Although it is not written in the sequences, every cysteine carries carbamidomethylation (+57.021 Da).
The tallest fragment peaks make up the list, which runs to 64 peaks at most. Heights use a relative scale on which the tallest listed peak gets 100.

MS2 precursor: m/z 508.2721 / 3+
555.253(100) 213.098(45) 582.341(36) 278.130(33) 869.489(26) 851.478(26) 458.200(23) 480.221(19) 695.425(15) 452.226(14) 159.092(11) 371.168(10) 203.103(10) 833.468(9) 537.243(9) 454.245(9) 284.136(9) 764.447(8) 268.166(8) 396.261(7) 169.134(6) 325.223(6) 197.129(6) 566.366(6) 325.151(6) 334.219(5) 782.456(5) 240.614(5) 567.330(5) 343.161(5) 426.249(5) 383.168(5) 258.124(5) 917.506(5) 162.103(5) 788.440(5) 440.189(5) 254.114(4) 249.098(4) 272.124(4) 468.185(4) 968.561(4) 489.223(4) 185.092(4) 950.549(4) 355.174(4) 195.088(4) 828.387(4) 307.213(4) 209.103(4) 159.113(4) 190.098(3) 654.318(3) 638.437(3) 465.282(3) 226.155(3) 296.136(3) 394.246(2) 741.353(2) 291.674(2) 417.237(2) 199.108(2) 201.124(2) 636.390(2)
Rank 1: KPVAWLSSVPSSAHG
Estimated confidence: confident
PTMs: none | Calculated mass: 1521.7940 Da | Error: +0.3 ppm | Bonds covered: 12 of 14 | Protein: Antigen-presenting glycoprotein CD1d2 (Cd1d2, P11610) | Location: 206-220 | Precursor neutral mass: 1521.794 Da
Fragment matches:
213.10,y2
284.14,y3
371.17,y4
458.20,y5
555.25,y6
278.13,y6^2
654.32,y7
741.35,y8
828.39,y9
226.16,b2
325.22,b3
396.26,b4
582.34,b5
291.67,b5^2
695.43,b6
782.46,b7
869.49,b8
968.56,b9
195.09,y2-H2O
440.19,y5-H2O
537.24,y6-H2O
307.21,b3-H2O
764.45,b7-H2O
851.48,b8-H2O
950.55,b9-H2O
169.13,internal PV-CO
185.09,internal PS
197.13,internal PV
201.12,internal LS
209.10,internal AH
254.11,internal PSS-H2O
258.12,internal AW
268.17,internal PVA
272.12,internal PSS
296.14,internal SAH
343.16,internal PSSA
383.17,internal SSAH
454.25,internal PVAW
480.22,internal PSSAH
567.33,internal PVAWL
159.09,imm W

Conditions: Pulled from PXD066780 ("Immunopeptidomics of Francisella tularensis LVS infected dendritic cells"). The study identifies MHC class II peptides from Francisella tularensis presented by mouse bone marrow-derived dendritic cells infected with the LVS strain or its dsbA deletion mutant, with lipopolysaccharide-stimulated uninfected cells as controls. It also compares the proteomes of in vitro cultured LVS and LVS dsbA mutant bacteria by label-free quantitation. These peptides were analyzed without prior protease digestion. Instrument for these spectra: Q Exactive.